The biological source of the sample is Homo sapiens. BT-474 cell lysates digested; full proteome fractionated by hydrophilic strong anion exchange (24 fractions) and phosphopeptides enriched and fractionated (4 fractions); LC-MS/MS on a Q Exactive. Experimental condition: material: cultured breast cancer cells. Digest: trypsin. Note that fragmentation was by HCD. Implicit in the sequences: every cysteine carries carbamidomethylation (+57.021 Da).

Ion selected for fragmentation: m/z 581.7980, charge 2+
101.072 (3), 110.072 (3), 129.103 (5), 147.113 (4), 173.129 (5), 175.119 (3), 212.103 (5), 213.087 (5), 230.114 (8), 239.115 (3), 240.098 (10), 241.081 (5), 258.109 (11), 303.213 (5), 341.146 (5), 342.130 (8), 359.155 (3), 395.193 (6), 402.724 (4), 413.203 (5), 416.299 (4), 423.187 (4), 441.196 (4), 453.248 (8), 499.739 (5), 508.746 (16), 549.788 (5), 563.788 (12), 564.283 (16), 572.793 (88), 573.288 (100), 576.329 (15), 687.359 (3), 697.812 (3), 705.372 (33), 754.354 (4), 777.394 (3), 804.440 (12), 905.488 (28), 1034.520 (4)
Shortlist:
- QETVECLRK, very strong
Mods: only the fixed ones
Monoisotopic mass: 1161.5812 Da
Matched intensity: 82%
Protein: Calcium/calmodulin-dependent protein kinase type II subunit gamma (CAMK2G, Q13555)
Location: 285-293
Organism: Homo sapiens
Measured neutral mass: 1161.581 Da
Identified fragments: 101.072: a1; 129.103: y1-H2O; 147.113: y1; 230.114: a2; 240.098: b2-H2O; 241.081: b2-NH3; 258.109: b2; 303.213: y2; 341.146: b3-H2O; 342.130: b3-NH3; 359.155: b3; 402.724: y6++; 416.299: y3; 441.196: b4-NH3; 453.248: y7++; 499.739: b8-H2O++; 508.746: b8++; 572.793: precursor-H2O++; 573.288: precursor-NH3++; 576.329: y4; 687.359: y5-H2O; 705.372: y5; 804.440: y6; 905.488: y7